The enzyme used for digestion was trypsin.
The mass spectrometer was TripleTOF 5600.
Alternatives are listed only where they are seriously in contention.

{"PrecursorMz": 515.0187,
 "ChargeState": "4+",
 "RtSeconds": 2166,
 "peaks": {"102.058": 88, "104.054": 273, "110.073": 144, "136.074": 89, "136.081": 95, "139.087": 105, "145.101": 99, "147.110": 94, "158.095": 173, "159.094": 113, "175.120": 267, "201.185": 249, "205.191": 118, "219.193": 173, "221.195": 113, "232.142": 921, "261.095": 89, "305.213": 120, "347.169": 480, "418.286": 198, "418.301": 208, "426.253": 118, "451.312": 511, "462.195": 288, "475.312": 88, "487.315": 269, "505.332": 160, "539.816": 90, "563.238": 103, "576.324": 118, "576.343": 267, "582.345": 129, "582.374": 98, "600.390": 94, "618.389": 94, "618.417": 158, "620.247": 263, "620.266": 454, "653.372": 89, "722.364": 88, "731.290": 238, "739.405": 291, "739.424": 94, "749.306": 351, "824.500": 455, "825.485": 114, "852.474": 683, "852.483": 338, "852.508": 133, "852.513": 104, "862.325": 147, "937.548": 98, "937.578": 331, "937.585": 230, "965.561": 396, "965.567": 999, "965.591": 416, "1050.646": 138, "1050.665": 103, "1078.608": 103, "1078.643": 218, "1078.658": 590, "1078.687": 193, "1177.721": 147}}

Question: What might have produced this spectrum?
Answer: [iTRAQ8plex]-RDYLLLVMEGTDDGR
Est. probability: 0.99

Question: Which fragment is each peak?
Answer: [(965.567, "b5"), (232.142, "y2"), (1078.658, "b6"), (347.169, "y3"), (620.266, "y6"), (749.306, "y7"), (852.483, "b4"), (937.578, "a5"), (739.405, "b3"), (462.195, "y4"), (104.054, "imm(M)"), (175.120, "y1"), (576.343, "b2"), (731.290, "y7-H2O"), (158.095, "y1-NH3"), (862.325, "y8-H2O"), (1177.721, "b7"), (305.213, "whole tag"), (563.238, "y5"), (1050.665, "a6"), (136.074, "imm(Y)"), (722.364, "b3-NH3")]

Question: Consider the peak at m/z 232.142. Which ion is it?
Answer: The m/z 232.142 peak is y2, meaning the last 2 residues (GR), charge 1+.

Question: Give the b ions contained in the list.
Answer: b2, b3, b4, b5, b6 and b7.